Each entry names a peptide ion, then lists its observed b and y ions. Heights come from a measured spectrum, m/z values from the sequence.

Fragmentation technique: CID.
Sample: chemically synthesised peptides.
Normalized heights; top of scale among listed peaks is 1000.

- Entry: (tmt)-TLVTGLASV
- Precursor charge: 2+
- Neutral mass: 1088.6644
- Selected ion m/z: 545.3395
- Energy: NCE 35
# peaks
205.118 435 [y2] / 276.155 217 [y3] / 444.302 522 [b2] / 446.261 130 [y5] / 644.418 130 [b4] / 701.440 130 [b5] /
814.524 696 [b6] / 885.561 1000 [b7]

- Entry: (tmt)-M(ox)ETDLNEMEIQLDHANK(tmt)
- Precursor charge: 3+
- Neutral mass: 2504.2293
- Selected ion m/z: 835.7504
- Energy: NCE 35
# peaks
349.711 200 [y4^2] / 376.276 600 [y1] / 490.319 600 [y2] / 561.356 600 [y3] / 584.338 400 [y8^2] / 698.415 800 [y4] /
714.379 400 [y10^2] / 722.323 600 [b4] / 813.442 1000 [y5] / 892.464 400 [y13^2] / 926.526 400 [y6] / 949.450 200 [b6] /
972.948 400 [b14^2] / 1000.501 400 [y15^2] / 1008.466 600 [b15^2] / 1054.584 200 [y7] / 1065.023 400 [y16^2] / 1065.488 600 [b16^2] /
1078.492 400 [b7] / 1167.668 200 [y8] / 1338.575 200 [b9]

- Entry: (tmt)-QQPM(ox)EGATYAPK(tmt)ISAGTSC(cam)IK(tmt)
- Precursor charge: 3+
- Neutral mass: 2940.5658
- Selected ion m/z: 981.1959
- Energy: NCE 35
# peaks
358.229 111 [b1] / 376.276 111 [y1] / 486.287 333 [b2] / 810.481 1000 [y11^2] / 846.000 111 [y12^2] / 894.492 111 [y6] /
927.532 111 [y13^2] / 945.513 333 [b13^2] / 1024.548 111 [b15^2] / 1042.085 333 [y16^2] / 1052.561 333 [y8] / 1165.645 111 [y9] /
1228.650 333 [y19^2] / 1251.588 111 [b9] / 1322.625 111 [b10]

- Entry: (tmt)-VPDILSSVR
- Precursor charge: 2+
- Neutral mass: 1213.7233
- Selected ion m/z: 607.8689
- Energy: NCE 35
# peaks
175.119 20 [y1] / 329.239 430 [b1] / 361.219 10 [y3] / 443.753 10 [y8^2] / 448.251 30 [y4] / 541.318 530 [b3] /
561.336 20 [y5] / 654.402 110 [b4] / 674.420 660 [y6] / 767.486 70 [b5] / 789.446 20 [y7] / 854.518 30 [b6] /
886.499 1000 [y8] / 941.551 40 [b7] / 1040.619 40 [b8]

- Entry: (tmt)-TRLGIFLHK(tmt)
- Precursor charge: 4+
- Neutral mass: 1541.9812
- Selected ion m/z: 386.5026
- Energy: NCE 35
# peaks
244.163 30 [b2^2] / 257.171 290 [y2^2] / 313.713 30 [y3^2] / 329.216 10 [b4^2] / 376.276 430 [y1] / 443.789 10 [y5^2] /
459.292 450 [b6^2] / 472.300 50 [y6^2] / 513.335 120 [y2] / 515.834 1000 [b7^2] / 528.842 20 [y7^2] / 917.577 20 [b6]

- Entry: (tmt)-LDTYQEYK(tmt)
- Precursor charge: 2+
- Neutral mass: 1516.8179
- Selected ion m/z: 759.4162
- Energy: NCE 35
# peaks
343.254 150 [b1] / 376.276 230 [y1] / 458.281 1000 [b2] / 539.339 580 [y2] / 559.329 180 [b3] / 668.382 240 [y3] /
722.392 170 [b4] / 796.440 180 [y4] / 850.451 210 [b5] / 959.504 230 [y5] / 979.493 490 [b6] / 1060.551 930 [y6] /
1142.557 210 [b7] / 1175.578 370 [y7]

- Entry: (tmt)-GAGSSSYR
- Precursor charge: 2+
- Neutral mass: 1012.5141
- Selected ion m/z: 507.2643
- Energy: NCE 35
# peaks
175.119 440 [y1] / 287.192 160 [b1] / 338.182 320 [y2] / 358.229 130 [b2] / 364.172 70 [y7^2] / 415.250 240 [b3] /
425.214 220 [y3] / 502.282 210 [b4] / 512.246 20 [y4] / 589.314 360 [b5] / 599.278 100 [y5] / 656.300 350 [y6] /
676.346 1000 [b6] / 727.337 230 [y7] / 839.410 620 [b7]

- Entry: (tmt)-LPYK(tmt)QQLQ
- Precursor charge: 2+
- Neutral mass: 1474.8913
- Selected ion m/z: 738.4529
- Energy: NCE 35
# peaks
343.254 390 [b1] / 440.307 10 [b2] / 480.818 70 [b4^2] / 544.847 110 [b5^2] / 567.329 200 [y7^2] / 603.370 30 [b3] /
608.876 760 [b6^2] / 665.418 900 [b7^2] / 873.536 60 [y5] / 960.628 50 [b4] / 1036.599 30 [y6] / 1088.687 40 [b5] /
1133.652 1000 [y7] / 1216.745 20 [b6] / 1329.829 10 [b7]

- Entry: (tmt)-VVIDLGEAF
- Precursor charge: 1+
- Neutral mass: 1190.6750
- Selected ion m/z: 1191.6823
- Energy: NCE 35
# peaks
428.307 150 [b2] / 541.391 180 [b3] / 656.418 860 [b4] / 769.502 370 [b5] / 826.524 260 [b6] / 863.451 10 [y8] /
955.566 900 [b7] / 1026.603 1000 [b8]

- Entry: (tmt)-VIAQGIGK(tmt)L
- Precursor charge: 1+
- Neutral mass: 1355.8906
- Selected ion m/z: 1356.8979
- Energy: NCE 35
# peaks
442.323 80 [b2] / 489.360 40 [y2] / 513.360 70 [b3] / 546.381 180 [y3] / 641.418 150 [b4] / 659.465 50 [y4] /
698.440 220 [b5] / 716.487 190 [y5] / 811.524 240 [b6] / 844.545 120 [y6] / 868.545 100 [b7] / 915.582 330 [y7] /
1028.667 310 [y8] / 1225.803 1000 [b8]

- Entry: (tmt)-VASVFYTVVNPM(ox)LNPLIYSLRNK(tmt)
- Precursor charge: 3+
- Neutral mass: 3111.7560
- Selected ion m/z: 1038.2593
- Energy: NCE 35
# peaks
376.276 83 [y1] / 487.308 167 [b3] / 490.319 167 [y2] / 586.376 250 [b4] / 666.914 167 [y9^2] / 723.935 83 [y10^2] /
733.445 417 [b5] / 780.477 167 [y11^2] / 846.536 167 [y5] / 896.508 333 [b6] / 902.521 1000 [y13^2] / 959.543 500 [y14^2] /
997.556 500 [b7] / 1009.077 250 [y15^2] / 1009.599 750 [y6] / 1058.611 83 [y16^2] / 1096.624 250 [b8] / 1109.135 167 [y17^2] /
1122.683 83 [y7] / 1190.667 333 [y18^2] / 1195.692 417 [b9] / 1264.201 417 [y19^2] / 1309.735 500 [b10] / 1313.735 83 [y20^2] /
1332.820 500 [y9] / 1357.251 250 [y21^2] / 1392.770 250 [y22^2] / 1446.863 417 [y10] / 1804.035 167 [y13]